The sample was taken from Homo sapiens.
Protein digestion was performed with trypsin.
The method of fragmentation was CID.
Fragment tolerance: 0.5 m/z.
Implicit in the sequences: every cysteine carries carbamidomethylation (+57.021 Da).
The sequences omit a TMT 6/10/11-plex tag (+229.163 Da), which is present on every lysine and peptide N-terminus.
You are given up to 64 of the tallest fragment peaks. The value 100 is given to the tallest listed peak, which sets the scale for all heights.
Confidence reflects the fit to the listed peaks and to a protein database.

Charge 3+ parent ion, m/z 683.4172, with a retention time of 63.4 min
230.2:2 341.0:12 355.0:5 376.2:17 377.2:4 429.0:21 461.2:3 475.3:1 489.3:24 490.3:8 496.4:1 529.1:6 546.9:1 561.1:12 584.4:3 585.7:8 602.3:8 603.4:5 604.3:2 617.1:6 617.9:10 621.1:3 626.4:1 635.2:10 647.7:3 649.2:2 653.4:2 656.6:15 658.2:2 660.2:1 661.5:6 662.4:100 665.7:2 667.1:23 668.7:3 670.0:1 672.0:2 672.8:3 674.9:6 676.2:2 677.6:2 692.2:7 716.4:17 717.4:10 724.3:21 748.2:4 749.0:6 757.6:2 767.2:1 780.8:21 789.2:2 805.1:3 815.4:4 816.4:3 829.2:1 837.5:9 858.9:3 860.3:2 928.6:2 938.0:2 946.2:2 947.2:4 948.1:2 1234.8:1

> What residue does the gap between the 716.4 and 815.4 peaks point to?
Spacing 99.0 -> valine (V), residue mass 99.1.

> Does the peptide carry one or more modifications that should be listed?
Yes - oxidation on M1.

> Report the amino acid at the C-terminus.
Lysine, symbol K.

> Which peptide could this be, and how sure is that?
M(ox)RPTFLEIVNLLK
Probability correct: 99%

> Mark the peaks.
376.2 = y1, 489.3 = y2, 716.4 = y4, 815.4 = y5, 928.6 = y6, 585.7 = y8(2+), 561.1 = b7(2+), 617.1 = b8(2+), 667.1 = b9(2+), 724.3 = b10(2+), 780.8 = b11(2+), 837.5 = b12(2+), 584.4 = y3-18, 490.3 = y2 M+1, 717.4 = y4 M+1

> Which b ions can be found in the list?
b7, b8, b9, b10, b11 and b12.

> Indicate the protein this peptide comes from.
Insulin receptor (INSR, P06213), residues 1279 to 1291.